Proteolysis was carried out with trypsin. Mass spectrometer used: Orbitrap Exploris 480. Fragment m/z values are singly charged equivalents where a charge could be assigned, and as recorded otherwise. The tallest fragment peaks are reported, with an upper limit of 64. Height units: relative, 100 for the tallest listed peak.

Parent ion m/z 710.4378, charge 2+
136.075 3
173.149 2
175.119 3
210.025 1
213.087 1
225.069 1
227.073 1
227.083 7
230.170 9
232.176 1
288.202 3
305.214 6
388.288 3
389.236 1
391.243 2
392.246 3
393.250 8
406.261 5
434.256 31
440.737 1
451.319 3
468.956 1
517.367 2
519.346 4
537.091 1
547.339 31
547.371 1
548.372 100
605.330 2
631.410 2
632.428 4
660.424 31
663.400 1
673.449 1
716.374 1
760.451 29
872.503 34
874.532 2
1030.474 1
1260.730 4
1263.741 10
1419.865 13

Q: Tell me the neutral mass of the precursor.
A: 1418.861 Da = 2 × (m/z − 1.00728).

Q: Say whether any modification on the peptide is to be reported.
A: Yes. Modification list: a TMTpro tag on the N-terminus and a TMTpro tag on K7.

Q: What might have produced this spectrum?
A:
#1 [TMTpro]-EILPDPK[TMTpro] | near certain, 98%

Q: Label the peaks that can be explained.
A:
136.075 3 unknown
173.149 2 unknown
175.119 3 unknown
210.025 1 unknown
213.087 1 int PD
225.069 1 unknown
227.073 1 unknown
227.083 7 unknown
230.170 9 unknown
232.176 1 unknown
288.202 3 unknown
305.214 6 cleaved tag
388.288 3 unknown
389.236 1 unknown
391.243 2 unknown
392.246 3 unknown
393.250 8 unknown
406.261 5 a1
434.256 31 b1
440.737 1 unknown
451.319 3 y1
468.956 1 unknown
517.367 2 unknown
519.346 4 a2
537.091 1 unknown
547.339 31 b2
547.371 1 unknown
548.372 100 y2
605.330 2 unknown
631.410 2 unknown
632.428 4 a3
660.424 31 b3
663.400 1 y3
673.449 1 unknown
716.374 1 unknown
760.451 29 y4
872.503 34 b5
874.532 2 unknown
1030.474 1 unknown
1260.730 4 unknown
1263.741 10 unknown
1419.865 13 precursor

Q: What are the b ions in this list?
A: b1, b2, b3 and b5.

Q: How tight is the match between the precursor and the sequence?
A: We calculate m/z 710.4388, so the error is -1.4 ppm.